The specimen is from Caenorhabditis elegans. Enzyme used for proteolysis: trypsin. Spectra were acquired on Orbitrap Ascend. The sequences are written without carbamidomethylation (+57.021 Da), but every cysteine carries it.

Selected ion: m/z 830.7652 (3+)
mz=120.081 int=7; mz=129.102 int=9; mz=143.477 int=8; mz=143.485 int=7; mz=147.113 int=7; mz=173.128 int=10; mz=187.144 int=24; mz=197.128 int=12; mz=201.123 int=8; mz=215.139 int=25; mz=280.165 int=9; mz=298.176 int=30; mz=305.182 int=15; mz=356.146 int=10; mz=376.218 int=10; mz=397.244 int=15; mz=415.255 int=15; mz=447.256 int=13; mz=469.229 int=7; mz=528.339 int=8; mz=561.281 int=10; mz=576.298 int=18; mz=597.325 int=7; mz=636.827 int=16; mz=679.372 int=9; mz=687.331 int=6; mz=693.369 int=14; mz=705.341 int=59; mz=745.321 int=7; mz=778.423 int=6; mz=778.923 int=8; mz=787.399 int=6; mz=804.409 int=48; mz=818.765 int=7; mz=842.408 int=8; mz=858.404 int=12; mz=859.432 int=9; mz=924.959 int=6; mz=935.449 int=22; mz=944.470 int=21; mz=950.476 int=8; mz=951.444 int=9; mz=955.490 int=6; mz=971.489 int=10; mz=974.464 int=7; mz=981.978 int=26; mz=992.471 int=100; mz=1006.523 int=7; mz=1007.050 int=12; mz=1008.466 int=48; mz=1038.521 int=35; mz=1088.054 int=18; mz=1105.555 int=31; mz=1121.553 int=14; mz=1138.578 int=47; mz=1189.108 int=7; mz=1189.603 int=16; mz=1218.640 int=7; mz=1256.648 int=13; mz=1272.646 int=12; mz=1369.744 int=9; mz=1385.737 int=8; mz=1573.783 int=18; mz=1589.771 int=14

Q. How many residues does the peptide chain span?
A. 23 amino acid residues.

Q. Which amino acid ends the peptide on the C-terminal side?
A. Lysine, i.e. K.

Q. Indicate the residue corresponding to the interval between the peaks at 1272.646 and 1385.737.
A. The peaks are 113.091 apart, matching leucine or isoleucine (L/I) with residue mass 113.084.

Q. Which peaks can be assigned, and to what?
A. 147.113 [y1], 305.182 [y3], 376.218 [y4], 447.256 [y5], 576.298 [y6], 705.341 [y7], 804.409 [y8], 935.449 [y9], 992.471 [y10], 1105.555 [y11], 1218.640 [y12], 1573.783 [y15], 787.399 [y15++], 924.959 [y17++], 981.978 [y18++], 1038.521 [y19++], 1088.054 [y20++], 1138.578 [y21++], 1189.108 [y22++], 215.139 [b2], 415.255 [b4], 528.339 [b5], 1272.646 [b11], 636.827 [b11++], 1385.737 [b12], 693.369 [b12++], 778.423 [b14++], 129.102 [y1-H2O], 687.331 [y7-H2O], 974.464 [y10-H2O], 1006.523 [y19-CH4SO++], 197.128 [b2-H2O], 298.176 [b3-H2O], 397.244 [b4-H2O], 187.144 [a2], 173.128 [int TV-CO], 201.123 [int TV], 356.146 [int PEE], 469.229 [int PEEI], 778.923 [b14++ iso1], 1189.603 [y22++ iso1]

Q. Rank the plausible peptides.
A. ITTVLNM[Oxidation]KPEEILGMVEEAAGTK
Reliability: very high, 99%
Alternatives: none in contention

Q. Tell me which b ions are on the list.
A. b2, b4, b5, b11, b12 and b14.

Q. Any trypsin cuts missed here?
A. No site was missed.

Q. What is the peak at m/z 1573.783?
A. Peak at m/z 1573.783, assigned y15: the last 15 residues (PEEILGMVEEAAGTK), charge 1+.

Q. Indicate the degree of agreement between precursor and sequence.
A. The m/z should be 830.7658 in theory, so the error is -0.8 ppm.